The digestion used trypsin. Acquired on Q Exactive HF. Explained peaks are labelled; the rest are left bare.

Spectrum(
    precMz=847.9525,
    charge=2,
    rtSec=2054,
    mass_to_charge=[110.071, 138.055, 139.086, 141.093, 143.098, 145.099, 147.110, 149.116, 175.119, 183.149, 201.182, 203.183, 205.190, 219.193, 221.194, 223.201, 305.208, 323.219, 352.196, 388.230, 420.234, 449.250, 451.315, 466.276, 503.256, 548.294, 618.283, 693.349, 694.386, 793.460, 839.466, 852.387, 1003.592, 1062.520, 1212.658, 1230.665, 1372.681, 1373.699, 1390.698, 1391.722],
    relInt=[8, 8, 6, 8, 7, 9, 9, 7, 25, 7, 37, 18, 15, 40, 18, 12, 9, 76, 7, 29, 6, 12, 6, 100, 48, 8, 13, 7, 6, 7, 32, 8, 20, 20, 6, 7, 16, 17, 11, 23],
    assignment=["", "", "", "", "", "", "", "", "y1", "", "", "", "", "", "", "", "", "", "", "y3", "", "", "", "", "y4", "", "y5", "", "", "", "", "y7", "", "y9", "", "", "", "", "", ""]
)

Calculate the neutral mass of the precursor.
1693.890 Da, from (m/z − 1.00728) × 2.

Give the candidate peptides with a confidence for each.
(+304.21)-LSQPLSFN(+0.98)DNVR
Est. probability: 99%

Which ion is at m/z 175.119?
The m/z 175.119 peak is y1, meaning the last residue (R), charge 1+.